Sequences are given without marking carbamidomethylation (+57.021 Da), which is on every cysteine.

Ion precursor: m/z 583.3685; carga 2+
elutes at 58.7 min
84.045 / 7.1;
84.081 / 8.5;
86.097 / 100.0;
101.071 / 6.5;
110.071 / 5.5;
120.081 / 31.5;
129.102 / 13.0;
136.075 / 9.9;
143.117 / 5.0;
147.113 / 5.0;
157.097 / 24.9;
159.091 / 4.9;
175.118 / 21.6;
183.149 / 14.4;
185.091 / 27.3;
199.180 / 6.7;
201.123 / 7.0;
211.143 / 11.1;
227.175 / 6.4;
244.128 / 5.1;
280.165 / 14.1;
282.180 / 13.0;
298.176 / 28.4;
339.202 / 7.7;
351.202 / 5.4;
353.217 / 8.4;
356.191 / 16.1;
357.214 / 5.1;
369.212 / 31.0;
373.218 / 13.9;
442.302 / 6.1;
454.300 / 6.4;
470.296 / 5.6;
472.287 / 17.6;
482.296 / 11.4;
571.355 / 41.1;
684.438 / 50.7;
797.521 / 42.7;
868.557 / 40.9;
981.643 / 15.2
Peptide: SPLALIVVPTR
Assignment confidence: confident, 99%
Theoretical neutral mass: 1164.7230 Da | Precursor error: -0.5 ppm | Cleavages seen: 8 of 10 | Protein match: ATP-dependent RNA helicase (PHATRDRAFT_43245, B7FR43) | Residues: 938-948 | Order not shown by the fragments: S1-P2, P9-T10
What each peak is: 86.097 immonium L/I, 157.097 a_2, 175.118 y_1, 183.149 internal PL-CO, 185.091 b_2, 199.180 internal LI-CO, 211.143 internal PL, 227.175 internal LI, 280.165 b_3-H2O, 282.180 internal PLA, 298.176 b_3, 351.202 b_4-H2O, 356.191 y_3-NH3, 369.212 b_4, 373.218 y_3, 454.300 a_5, 472.287 y_4, 482.296 b_5, 571.355 y_5, 684.438 y_6, 797.521 y_7, 868.557 y_8, 981.643 y_9

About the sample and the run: Material from Phaeodactylum tricornutum was analysed. Recorded for this sample: material: cells. Peptides were generated by digestion with trypsin. Mass spectrometer used: Q Exactive Plus.